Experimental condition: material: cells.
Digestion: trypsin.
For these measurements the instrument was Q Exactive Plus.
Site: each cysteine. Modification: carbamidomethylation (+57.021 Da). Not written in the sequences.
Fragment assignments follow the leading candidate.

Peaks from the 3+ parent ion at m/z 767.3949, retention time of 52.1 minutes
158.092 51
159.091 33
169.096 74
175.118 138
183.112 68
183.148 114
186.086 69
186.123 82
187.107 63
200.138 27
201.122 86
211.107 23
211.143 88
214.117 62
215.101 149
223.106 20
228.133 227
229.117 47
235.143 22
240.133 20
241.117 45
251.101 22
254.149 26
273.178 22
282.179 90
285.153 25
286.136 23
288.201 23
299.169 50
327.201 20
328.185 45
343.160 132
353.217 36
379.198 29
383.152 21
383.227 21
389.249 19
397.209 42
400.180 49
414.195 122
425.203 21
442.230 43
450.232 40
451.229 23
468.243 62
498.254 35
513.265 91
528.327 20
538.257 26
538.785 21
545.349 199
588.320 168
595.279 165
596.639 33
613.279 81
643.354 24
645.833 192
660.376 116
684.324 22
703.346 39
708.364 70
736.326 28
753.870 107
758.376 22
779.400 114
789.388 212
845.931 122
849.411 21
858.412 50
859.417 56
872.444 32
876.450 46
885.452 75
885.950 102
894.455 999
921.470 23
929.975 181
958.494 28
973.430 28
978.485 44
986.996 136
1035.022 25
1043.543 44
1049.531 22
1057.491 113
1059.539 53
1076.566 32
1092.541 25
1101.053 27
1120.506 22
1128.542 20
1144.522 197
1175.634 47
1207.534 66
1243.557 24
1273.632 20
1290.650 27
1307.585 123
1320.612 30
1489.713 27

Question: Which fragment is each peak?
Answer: y1 = 175.118 | y2 = 288.201 | y4 = 545.349 | y4++ = 273.178 | y5 = 660.376 | y7 = 876.450 | y9 = 1076.566 | y9++ = 538.785 | y10 = 1175.634 | y10++ = 588.320 | y11 = 1290.650 | y11++ = 645.833 | y12++ = 703.346 | y13++ = 753.870 | y14++ = 789.388 | y15++ = 845.931 | y16++ = 894.455 | y17++ = 929.975 | y18++ = 986.996 | y19++ = 1043.543 | y20++ = 1101.053 | b2 = 215.101 | b3 = 328.185 | b4 = 442.230 | b5 = 513.265 | y1-NH3 = 158.092 | y4-NH3 = 528.327 | y5-NH3 = 643.354 | y6-NH3 = 758.376 | y6-H2O++ = 379.198 | y7-NH3 = 859.417 | y8-NH3 = 958.494 | y9-NH3 = 1059.539 | y11-NH3 = 1273.632 | y13-NH3 = 1489.713 | y16-H2O++ = 885.452 | y16-NH3++ = 885.950 | y17-NH3++ = 921.470 | y18-NH3++ = 978.485 | y19-NH3++ = 1035.022 | y20-NH3++ = 1092.541 | b4-NH3 = 425.203 | a2 = 187.107 | internal AP = 169.096 | internal VT-H2O = 183.112 | internal PL-CO = 183.148 | internal NA = 186.086 | internal LN-CO = 200.138 | internal VT = 201.122 | internal PL = 211.143 | internal LN = 228.133 | internal DL = 229.117 | internal APL = 282.179 | internal LNA = 299.169 | internal DLN = 343.160 | internal APLA = 353.217 | internal PLAT = 383.227 | internal DLNA = 414.195 | internal PLATD = 498.254 | internal PLATDD = 613.279

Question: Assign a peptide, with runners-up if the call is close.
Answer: VDLNAPLATDDVTVTDDTRLR
Confidence: confident, 99%